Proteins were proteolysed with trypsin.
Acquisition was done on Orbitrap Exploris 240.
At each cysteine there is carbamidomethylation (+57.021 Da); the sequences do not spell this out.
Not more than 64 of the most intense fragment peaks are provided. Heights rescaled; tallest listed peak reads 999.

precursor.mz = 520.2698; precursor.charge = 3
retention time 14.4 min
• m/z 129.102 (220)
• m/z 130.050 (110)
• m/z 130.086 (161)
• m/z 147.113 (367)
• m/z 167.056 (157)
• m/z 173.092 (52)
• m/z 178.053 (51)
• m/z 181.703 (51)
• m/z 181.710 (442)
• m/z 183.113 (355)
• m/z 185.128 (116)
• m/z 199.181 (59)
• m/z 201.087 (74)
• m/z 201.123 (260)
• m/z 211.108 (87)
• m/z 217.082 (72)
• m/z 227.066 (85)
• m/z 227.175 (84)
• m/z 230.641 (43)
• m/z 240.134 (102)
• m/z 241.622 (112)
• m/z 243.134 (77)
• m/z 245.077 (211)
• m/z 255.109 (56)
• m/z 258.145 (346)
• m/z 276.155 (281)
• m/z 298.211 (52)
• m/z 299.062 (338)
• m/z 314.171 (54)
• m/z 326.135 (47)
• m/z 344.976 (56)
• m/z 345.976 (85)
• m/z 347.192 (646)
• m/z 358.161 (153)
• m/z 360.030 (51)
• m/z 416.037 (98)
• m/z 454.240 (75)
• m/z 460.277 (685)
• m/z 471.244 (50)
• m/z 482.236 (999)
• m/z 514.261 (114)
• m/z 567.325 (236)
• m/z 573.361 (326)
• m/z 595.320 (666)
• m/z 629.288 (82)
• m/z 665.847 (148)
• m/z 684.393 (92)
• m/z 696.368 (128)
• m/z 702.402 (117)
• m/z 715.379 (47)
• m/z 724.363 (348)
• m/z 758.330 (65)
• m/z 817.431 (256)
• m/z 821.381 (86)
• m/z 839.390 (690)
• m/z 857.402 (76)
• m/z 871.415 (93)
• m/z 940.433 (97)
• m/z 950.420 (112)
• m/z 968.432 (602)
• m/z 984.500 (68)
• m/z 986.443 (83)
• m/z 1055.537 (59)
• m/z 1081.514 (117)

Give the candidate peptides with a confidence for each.
EVDRLEDELLAEK
Reliability: secure, 99%
Not ruled out: none found

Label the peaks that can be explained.
| m/z | ion |
|---|---|
| 482.236 | b4-H2O+ |
| 839.390 | b7-H2O+ |
| 460.277 | y4+ |
| 595.320 | b5-H2O+ |
| 347.192 | y3+ |
| 968.432 | b8-H2O+ |
| 147.113 | y1+ |
| 724.363 | b6-H2O+ |
| 258.145 | y2-H2O+ |
| 573.361 | y5+ |
| 276.155 | y2+ |
| 201.123 | a2+ |
| 817.431 | y7+ |
| 129.102 | y1-H2O+ |
| 245.077 | internal ED |
| 130.086 | y1-NH3+ |
| 358.161 | internal LED |
| 665.847 | y11++ |
| 1081.514 | b9-H2O+ |
| 702.402 | y6+ |
| 185.128 | internal LA |
| 514.261 | p-H2O+++ |
| 241.622 | b4-H2O++ |
| 684.393 | y6-H2O+ |
| 211.108 | b2-H2O+ |
| 227.066 | internal ED-H2O |
| 227.175 | internal LL |
| 986.443 | b8+ |
| 243.134 | internal LE |
| 857.402 | b7+ |
| 201.087 | internal AE |
| 217.082 | internal ED-CO |
| 199.181 | internal LL-CO |
| 314.171 | internal LAE |
| 173.092 | internal AE-CO |
| 298.211 | internal LLA |
| 471.244 | internal DELL |
| 326.135 | b3-H2O+ |
| 715.379 | y12++ |
| 230.641 | y4++ |

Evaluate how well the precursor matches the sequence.
Computed m/z 520.2701, giving -0.7 ppm error.

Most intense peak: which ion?
It is b4-H2O+ at m/z 482.236: the first 4 residues (EVDR), charge 1+ after loss of water.

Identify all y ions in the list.
y1, y2, y3, y4, y5, y6, y7, y11 and y12.

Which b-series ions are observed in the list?
b7 and b8.